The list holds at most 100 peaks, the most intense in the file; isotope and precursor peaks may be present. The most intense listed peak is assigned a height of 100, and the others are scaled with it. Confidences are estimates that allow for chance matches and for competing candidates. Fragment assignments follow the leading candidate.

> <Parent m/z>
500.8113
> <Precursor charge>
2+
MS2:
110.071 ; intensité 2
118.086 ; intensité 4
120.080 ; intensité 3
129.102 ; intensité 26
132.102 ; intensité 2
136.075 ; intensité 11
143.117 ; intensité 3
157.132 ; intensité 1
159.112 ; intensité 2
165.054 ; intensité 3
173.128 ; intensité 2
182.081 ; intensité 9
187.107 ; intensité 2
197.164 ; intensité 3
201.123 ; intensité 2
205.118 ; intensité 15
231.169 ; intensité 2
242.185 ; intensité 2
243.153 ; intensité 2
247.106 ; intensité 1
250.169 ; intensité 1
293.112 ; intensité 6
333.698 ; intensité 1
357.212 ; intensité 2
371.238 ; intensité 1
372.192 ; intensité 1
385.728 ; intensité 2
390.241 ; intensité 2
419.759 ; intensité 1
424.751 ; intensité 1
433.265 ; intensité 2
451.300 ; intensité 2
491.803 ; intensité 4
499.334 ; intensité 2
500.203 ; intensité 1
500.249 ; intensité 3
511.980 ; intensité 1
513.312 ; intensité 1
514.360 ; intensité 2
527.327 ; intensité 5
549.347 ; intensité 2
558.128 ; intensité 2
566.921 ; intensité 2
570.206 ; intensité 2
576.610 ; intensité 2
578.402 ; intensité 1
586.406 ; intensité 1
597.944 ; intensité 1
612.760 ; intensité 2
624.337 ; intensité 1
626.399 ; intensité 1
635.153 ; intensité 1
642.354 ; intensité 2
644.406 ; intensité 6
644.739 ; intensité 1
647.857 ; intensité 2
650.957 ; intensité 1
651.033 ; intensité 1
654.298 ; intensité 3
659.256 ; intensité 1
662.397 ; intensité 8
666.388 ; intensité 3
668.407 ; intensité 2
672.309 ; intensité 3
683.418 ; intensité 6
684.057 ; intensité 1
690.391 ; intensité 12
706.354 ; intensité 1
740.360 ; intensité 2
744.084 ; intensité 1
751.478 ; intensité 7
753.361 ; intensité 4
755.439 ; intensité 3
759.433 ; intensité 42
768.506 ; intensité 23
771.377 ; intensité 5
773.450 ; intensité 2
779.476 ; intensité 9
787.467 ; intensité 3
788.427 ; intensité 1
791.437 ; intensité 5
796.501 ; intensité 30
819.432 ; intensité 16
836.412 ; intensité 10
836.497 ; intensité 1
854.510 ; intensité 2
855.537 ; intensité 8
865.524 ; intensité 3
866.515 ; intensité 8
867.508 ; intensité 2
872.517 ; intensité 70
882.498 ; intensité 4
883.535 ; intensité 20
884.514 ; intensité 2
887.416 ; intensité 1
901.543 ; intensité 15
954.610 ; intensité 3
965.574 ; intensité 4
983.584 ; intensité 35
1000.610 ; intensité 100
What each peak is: 118.086 [y1 +V]; 205.118 [y2 +S]; 644.406 [y6]; 759.433 [y7 +D]; 872.517 [y8 +L]; 242.185 [b2 +KL]; 357.212 [b3 +D]; 513.312 [b4 +R]; 626.399 [b5 +L]; 683.418 [b6 +G]; 796.501 [b7 +L]; 883.535 [b8 +S]; 187.107 [y2-H2O]; 854.510 [y8-H2O]; 666.388 [b6-NH3]; 333.698 [b6-NH3(2+)]; 779.476 [b7-NH3]; 390.241 [b7-NH3(2+)]; 865.524 [b8-H2O]; 433.265 [b8-H2O(2+)]; 768.506 [a7]; 855.537 [a8]; 491.803 [p-H2O(2+)]; 1000.610 [p]
Likeliest peptide: KLDRLGLSV
Match probability: 99%
Elemental formula: C44H81N13O13; Monoisotopic mass: 999.6077 Da; Mass error: +0.4 ppm; Bond coverage: 8 of 8; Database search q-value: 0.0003; Protein: Gamma-parvin (PARVG, Q9HBI0); Position in protein: 223-231

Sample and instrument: Sample details: organism: Homo sapiens infected with Mycobacterium bovis BCG; strain: THP-1; material: macrophage-like cells (PMA-differentiated); treatment: infection with BCG-GFP; extract: HLA class I-bound peptides (W6/32 immunoprecipitation); fraction: pooled odd HPLC fractions. Peptides analyzed as is, no protease digest. The experiment used Orbitrap Fusion Lumos as its mass spectrometer.